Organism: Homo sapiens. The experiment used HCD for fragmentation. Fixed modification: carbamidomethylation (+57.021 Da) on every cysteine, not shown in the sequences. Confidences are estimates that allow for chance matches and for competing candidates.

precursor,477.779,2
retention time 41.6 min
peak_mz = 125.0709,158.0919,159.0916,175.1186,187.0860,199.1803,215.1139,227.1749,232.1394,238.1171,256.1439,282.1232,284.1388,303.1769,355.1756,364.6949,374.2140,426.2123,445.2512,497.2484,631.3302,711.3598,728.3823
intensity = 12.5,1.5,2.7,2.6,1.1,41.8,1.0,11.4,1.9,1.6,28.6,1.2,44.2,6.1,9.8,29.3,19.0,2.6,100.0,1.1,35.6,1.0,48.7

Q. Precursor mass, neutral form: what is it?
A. A neutral mass of 953.543 Da follows from (m/z − 1.00728) × 2.

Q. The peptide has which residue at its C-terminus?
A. R, arginine.

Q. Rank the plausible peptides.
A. LIPWAAAGR
Chance of being right: 99%

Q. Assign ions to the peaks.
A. 175.1186 y1, 232.1394 y2, 303.1769 y3, 374.2140 y4, 445.2512 y5, 631.3302 y6, 728.3823 y7, 364.6949 y7(2+), 227.1749 b2, 158.0919 y1-17, 215.1139 y2-17, 711.3598 y7-17, 199.1803 a2, 256.1439 int(PW-28), 284.1388 int(PW), 355.1756 int(PWA), 426.2123 int(PWAA), 497.2484 int(PWAAA), 159.0916 Imm-W

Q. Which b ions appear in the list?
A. b2.

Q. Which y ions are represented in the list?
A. y1, y2, y3, y4, y5, y6 and y7.